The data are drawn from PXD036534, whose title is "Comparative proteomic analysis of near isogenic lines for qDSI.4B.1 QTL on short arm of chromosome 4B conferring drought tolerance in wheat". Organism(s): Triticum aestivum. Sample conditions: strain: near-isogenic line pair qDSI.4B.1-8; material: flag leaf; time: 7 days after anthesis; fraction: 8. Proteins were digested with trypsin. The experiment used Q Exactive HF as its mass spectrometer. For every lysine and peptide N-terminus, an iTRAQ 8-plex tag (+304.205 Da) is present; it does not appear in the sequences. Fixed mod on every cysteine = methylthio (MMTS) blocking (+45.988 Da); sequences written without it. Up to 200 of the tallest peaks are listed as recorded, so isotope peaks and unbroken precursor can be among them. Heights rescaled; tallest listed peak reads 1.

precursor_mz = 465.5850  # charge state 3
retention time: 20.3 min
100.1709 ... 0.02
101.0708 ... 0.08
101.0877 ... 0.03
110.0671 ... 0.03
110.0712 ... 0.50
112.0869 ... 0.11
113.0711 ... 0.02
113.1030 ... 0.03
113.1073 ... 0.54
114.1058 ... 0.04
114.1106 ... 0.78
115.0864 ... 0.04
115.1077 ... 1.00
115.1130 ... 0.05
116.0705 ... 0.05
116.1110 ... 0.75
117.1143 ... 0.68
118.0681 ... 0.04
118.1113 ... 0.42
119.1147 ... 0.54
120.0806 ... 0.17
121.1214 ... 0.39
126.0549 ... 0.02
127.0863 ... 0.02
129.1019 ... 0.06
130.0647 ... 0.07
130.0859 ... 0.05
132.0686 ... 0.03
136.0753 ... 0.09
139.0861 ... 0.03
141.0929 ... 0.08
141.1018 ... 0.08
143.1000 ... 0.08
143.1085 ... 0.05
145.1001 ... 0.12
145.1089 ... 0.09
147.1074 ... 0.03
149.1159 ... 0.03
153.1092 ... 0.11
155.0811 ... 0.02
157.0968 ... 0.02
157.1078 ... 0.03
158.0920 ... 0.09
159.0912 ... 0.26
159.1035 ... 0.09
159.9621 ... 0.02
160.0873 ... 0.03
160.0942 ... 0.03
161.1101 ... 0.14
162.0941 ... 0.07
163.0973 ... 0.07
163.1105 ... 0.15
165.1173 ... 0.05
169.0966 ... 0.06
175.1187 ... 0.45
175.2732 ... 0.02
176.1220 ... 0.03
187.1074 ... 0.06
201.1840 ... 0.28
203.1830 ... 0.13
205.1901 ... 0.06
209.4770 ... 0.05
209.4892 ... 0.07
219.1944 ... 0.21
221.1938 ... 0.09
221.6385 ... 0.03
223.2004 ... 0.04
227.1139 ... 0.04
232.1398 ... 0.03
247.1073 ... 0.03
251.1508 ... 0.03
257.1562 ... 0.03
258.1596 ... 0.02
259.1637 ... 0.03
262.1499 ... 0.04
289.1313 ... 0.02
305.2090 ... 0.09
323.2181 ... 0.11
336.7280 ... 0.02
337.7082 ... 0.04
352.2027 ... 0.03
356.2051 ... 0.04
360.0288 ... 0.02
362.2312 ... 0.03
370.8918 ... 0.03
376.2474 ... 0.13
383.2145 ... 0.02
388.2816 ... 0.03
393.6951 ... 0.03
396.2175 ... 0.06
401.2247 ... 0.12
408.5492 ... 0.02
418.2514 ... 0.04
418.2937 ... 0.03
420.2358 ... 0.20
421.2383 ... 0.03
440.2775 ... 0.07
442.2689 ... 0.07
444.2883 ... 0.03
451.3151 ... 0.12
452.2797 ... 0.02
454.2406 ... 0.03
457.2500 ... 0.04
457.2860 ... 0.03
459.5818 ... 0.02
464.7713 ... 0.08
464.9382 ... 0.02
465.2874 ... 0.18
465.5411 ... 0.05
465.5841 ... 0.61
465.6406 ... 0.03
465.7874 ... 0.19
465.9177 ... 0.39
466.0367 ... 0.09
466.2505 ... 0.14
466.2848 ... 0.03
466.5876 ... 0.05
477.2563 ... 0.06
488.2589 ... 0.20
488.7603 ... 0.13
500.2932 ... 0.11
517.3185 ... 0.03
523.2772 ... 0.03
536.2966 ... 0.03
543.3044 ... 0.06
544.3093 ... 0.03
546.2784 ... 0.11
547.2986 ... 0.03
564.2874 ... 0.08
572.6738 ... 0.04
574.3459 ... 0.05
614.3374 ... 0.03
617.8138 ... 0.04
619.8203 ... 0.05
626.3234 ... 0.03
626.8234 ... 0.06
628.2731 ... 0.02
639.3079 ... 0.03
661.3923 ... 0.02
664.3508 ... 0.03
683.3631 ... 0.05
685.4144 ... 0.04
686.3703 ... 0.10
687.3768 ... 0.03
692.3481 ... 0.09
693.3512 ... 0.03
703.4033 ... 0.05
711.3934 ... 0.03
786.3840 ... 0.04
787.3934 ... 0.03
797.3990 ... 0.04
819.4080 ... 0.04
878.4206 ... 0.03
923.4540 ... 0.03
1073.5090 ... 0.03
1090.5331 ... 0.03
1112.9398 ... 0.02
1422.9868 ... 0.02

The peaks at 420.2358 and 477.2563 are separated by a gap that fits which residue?
Peak-to-peak difference 57.0205; matches glycine (G), residue mass 57.0215.

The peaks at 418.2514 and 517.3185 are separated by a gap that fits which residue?
The gap equals 99.0671 and corresponds to valine (V), which has a residue mass of 99.0684.

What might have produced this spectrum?
DGSQWVSRR - secure, 99%

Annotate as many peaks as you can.
| m/z | ion |
|---|---|
| 175.1187 | y1 |
| 418.2514 | y3 |
| 517.3185 | y4 |
| 259.1637 | y4++ |
| 703.4033 | y5 |
| 352.2027 | y5++ |
| 488.2589 | y8++ |
| 420.2358 | b1 |
| 477.2563 | b2 |
| 564.2874 | b3 |
| 692.3481 | b4 |
| 878.4206 | b5 |
| 157.1078 | y1-H2O |
| 158.0920 | y1-NH3 |
| 401.2247 | y3-NH3 |
| 500.2932 | y4-NH3 |
| 686.3703 | y5-NH3 |
| 546.2784 | b3-H2O |
| 536.2966 | a3 |
| 664.3508 | a4 |
| 459.5818 | precursor-H2O+++ |
| 465.5841 | precursor+++ |
| 101.0708 | imm. Q |
| 112.0869 | imm. R-NH3 |
| 159.0912 | imm. W |
| 305.2090 | cleaved tag |
| 113.1030 | reporter |
| 113.1073 | reporter |
| 114.1058 | reporter |
| 114.1106 | reporter |
| 115.1077 | reporter |
| 115.1130 | reporter |
| 116.1110 | reporter |
| 117.1143 | reporter |
| 118.1113 | reporter |
| 119.1147 | reporter |
| 121.1214 | reporter |
| 176.1220 | y1 iso1 |
| 421.2383 | b1 iso1 |
| 465.9177 | precursor+++ iso1 |
| 466.2505 | precursor+++ iso2 |
| 466.5876 | precursor+++ iso3 |
| 488.7603 | y8++ iso1 |
| 687.3768 | y5-NH3 iso1 |
| 693.3512 | b4 iso1 |

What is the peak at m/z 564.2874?
For m/z 564.2874, the assignment is b3: the first 3 residues (DGS), charge 1+.

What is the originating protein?
Pinin/SDK/MemA protein domain-containing protein (CFC21_053494, A0A9R1GDC1), residues 183 to 191; number of other genes with the same peptide: 5.

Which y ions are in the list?
y1, y3, y4, y5 and y8.